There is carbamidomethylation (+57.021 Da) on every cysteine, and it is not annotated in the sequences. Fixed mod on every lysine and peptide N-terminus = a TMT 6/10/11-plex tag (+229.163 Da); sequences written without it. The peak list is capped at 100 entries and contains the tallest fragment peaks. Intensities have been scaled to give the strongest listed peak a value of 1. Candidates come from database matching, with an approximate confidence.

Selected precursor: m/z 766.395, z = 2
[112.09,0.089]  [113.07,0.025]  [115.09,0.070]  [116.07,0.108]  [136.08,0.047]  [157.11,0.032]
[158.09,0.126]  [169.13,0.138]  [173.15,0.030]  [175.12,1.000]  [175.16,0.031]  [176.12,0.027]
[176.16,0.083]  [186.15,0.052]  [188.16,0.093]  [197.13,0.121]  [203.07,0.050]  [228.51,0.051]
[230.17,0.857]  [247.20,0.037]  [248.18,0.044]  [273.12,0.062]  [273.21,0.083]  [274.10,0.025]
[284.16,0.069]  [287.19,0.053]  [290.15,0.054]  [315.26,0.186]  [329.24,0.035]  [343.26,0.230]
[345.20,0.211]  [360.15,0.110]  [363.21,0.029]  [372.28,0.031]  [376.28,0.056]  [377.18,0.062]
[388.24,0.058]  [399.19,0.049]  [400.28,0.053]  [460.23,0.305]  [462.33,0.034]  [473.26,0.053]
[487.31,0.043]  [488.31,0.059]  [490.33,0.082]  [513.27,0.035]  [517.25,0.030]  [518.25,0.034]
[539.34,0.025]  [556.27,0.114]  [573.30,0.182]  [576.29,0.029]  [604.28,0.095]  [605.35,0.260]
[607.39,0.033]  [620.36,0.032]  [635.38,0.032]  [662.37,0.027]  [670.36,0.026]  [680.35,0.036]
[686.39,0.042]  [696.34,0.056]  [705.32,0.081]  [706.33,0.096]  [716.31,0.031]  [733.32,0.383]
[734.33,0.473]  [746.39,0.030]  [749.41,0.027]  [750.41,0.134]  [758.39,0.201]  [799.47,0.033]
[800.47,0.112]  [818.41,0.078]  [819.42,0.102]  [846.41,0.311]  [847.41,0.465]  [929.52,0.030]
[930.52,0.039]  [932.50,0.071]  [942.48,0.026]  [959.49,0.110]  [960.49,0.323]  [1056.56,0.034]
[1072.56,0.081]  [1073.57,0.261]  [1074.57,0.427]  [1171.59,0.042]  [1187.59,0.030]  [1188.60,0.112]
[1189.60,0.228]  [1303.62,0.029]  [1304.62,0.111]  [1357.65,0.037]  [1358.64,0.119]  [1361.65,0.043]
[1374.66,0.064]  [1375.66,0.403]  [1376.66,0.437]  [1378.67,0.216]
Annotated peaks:
| m/z | ion |
|---|---|
| 175.12 | y1 |
| 290.15 | y2 |
| 377.18 | y3 |
| 573.30 | y5 |
| 686.39 | y6 |
| 799.47 | y7 |
| 1072.56 | y10 |
| 1187.59 | y11 |
| 345.20 | b1 |
| 460.23 | b2 |
| 517.25 | b3 |
| 604.28 | b4 |
| 733.32 | b5 |
| 846.41 | b6 |
| 959.49 | b7 |
| 157.11 | y1-H2O |
| 158.09 | y1-NH3 |
| 273.12 | y2-NH3 |
| 360.15 | y3-NH3 |
| 556.27 | y5-NH3 |
| 576.29 | a4 |
| 705.32 | a5 |
| 818.41 | a6 |
| 274.10 | int. GSE |
| 284.16 | int. PVS |
| 399.19 | int. PVSD |
| 112.09 | immonium R-NH3 |
| 230.17 | tag ion |
Best candidate: DDGSELLPVSDR
Posterior probability: 99%
Calculated mass: 1530.7729 Da; Intensity explained: 39%; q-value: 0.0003; Source protein: ATP-dependent 6-phosphofructokinase subunit alpha (PFK1, P16861); Organism: Saccharomyces cerevisiae; Measured neutral mass: 1530.775 Da

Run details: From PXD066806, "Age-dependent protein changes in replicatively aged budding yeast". Sample from Saccharomyces cerevisiae. Nuclei isolated with a kit, bead-beaten in urea buffer, reduced, alkylated, methanol/chloroform precipitated, trypsin digested, C18 desalted, TMT labelled and pooled; nano C18 LC, 2 h gradient, Q Exactive HF-X, HCD MS2. Recorded for this sample: strain: BY4743 (diploid); material: isolated nuclei. The enzyme used for digestion was trypsin.